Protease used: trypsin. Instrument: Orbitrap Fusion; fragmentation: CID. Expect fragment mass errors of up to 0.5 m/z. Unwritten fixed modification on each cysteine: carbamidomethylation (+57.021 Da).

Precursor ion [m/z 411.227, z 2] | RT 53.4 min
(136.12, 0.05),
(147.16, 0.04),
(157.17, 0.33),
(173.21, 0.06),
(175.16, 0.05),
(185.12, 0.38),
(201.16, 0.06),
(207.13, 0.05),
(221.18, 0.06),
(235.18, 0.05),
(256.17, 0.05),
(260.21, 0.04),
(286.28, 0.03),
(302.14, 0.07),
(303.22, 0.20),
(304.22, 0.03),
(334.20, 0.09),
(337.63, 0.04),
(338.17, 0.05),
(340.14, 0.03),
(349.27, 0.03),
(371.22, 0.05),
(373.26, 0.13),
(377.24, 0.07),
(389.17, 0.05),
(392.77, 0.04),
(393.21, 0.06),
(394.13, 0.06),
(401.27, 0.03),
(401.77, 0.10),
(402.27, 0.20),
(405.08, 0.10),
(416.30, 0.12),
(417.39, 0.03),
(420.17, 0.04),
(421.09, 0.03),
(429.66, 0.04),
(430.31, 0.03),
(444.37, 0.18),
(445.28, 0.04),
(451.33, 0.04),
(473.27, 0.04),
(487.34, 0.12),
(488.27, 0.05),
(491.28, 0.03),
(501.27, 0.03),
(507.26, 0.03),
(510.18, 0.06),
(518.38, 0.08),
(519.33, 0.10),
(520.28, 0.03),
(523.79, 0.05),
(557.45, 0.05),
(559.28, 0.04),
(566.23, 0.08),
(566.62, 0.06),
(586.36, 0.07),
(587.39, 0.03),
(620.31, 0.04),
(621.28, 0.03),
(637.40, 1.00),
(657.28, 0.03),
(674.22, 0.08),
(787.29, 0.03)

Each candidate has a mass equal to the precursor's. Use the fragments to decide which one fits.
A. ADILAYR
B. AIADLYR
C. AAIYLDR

Answer: B
How many b and y ions does each candidate match? 2 for A, 8 for B and 4 for C.

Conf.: 95%
Fragment assignments: y1+ at 175.16, y2+ at 338.17, y3+ at 451.33, y4+ at 566.23, y5+ at 637.40, b2+ at 185.12, b3+ at 256.17, b4+ at 371.22, y5-NH3+ at 620.31, a2+ at 157.17, prec-H2O++ at 402.27, immonium Y at 136.12